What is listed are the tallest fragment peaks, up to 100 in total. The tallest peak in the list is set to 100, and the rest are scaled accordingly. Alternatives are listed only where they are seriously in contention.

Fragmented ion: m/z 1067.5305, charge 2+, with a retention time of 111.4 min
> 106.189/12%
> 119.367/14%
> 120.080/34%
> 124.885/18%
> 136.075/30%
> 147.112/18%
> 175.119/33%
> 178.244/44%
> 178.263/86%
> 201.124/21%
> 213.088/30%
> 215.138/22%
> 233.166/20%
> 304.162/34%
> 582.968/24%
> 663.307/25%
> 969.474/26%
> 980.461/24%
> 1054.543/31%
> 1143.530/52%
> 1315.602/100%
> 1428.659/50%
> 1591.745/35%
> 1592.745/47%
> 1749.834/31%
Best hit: LGITGTYLGDYFGILMDER
Conf.: good
Elemental formula: C97H148N22O30S
Precursor error: +0.6 ppm
Share of listed intensity explained: 57%
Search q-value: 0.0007
Precursor neutral mass: 2133.046 Da
Residues whose order the peaks leave open: L1-T4, G5-T6, G9-D10, Y11-I14, L15-D17
Interpreted peaks: 1315.602: y11+, 1143.530: y9+, 1428.659: y12+, 1592.745: y13+ iso1, 1591.745: y13+, 120.080: F immonium, 304.162: y2+, 175.119: y1+, 1749.834: y15+, 136.075: Y immonium, 663.307: y5+, 215.138: int(IT)

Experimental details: Recorded for this sample: organism: Saccharomyces cerevisiae. Digest: trypsin. The method of fragmentation was HCD.